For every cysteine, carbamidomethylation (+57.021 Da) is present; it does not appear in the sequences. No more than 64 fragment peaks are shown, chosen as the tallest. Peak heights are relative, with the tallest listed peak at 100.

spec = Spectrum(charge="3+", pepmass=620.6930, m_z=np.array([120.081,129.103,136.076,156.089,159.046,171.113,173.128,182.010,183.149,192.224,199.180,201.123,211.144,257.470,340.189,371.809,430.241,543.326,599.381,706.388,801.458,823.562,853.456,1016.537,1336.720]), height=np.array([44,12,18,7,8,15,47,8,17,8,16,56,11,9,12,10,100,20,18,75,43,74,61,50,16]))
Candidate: TVLPLPSVSLFYLPTGR [strong, 90%]
Mods: none; Bond coverage: 6 of 16; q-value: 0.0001; Precursor neutral mass: 1859.057 Da; Order not shown by the fragments: T1-V2, L3-L5, P6-L10, P14-R17
Peak assignments:
- imm F, 120.081
- imm Y, 136.076
- a2, 173.128
- int. LP-CO, 183.149
- b2, 201.123
- int. LP, 211.144
- y4, 430.241
- y5, 543.326
- y6, 706.388
- y7, 853.456
- y12, 1336.720

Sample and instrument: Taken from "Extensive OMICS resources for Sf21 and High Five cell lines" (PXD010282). Organisms in this study: Spodoptera frugiperda and Trichoplusia ni. Recorded for this sample: strain: High Five; material: cells; extract: tryptic peptides, high pH reversed-phase prefractionated; method: MaxQuant Andromeda peak list, HCD FTMS. Digestion of the proteins employed trypsin. Processing: isotope clusters collapsed and converted to charge 1; other peaks left as measured.